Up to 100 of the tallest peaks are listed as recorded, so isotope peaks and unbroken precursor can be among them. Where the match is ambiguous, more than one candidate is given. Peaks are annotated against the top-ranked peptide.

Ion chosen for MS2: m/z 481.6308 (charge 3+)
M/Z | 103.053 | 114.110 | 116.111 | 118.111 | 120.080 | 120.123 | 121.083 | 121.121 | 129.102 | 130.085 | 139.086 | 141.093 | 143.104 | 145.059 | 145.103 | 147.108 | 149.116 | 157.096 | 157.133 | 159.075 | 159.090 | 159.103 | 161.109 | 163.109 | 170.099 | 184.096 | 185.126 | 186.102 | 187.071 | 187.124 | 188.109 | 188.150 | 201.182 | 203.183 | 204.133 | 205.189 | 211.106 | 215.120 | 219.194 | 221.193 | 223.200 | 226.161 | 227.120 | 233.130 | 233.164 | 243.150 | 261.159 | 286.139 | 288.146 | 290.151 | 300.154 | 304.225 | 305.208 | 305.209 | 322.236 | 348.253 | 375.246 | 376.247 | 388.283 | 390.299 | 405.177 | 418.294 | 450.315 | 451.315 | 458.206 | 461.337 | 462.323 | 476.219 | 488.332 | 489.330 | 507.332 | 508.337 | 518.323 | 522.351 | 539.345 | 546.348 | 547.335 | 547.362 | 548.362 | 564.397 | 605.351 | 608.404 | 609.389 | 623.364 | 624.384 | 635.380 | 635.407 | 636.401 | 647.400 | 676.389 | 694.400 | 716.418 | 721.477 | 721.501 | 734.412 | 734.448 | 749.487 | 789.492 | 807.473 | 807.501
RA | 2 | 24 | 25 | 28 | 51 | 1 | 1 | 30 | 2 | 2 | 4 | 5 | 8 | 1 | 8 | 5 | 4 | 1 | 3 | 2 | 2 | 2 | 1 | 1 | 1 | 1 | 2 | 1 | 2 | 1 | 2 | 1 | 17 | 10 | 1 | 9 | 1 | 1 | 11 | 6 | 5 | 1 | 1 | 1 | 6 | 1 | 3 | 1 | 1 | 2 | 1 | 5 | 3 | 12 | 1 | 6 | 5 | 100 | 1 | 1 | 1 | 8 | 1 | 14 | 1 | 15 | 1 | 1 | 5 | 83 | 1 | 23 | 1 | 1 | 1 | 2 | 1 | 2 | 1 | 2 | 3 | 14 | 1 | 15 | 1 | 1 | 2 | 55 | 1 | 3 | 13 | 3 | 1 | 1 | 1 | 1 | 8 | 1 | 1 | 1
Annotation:
- y1, 451.315
- y1²⁺, 226.161
- y2, 508.337
- y3, 623.364
- y4, 694.400
- y5, 807.473
- b1, 376.247
- b2, 489.330
- b3, 636.401
- b4, 749.487
- y3-H2O, 605.351
- y4-H2O, 676.389
- a1, 348.253
- a2, 461.337
- a3, 608.404
- internal-LA-CO, 157.133
- internal-AD-CO, 159.075
- internal-LA, 185.126
- internal-AD, 187.071
- internal-IF-CO, 233.164
- internal-IF, 261.159
- internal-LAD, 300.154
- whole tag, 305.209
- reporter, 114.110
- reporter, 116.111
- reporter, 118.111
- reporter, 121.121
Leading candidate: [iTRAQ8plex]-AIFLADGK[iTRAQ8plex]
Confidence: near certain, 99%
Modifications: an iTRAQ 8-plex tag on the N-terminus and an iTRAQ 8-plex tag on K8 | Formula: C53[13C]14H111N15[15N]2O17 | Calculated mass: 1441.8754 Da | Error: -3.4 ppm | Backbone bonds with an ion: 7 of 7 | Precursor neutral mass: 1441.871 Da

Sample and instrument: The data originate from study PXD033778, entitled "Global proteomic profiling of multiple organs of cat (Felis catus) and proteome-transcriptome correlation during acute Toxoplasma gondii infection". The sample was taken from Felis catus. Conditions of this sample: time: 7 days post-infection. The proteins underwent trypsin digestion. MS used: TripleTOF 5600.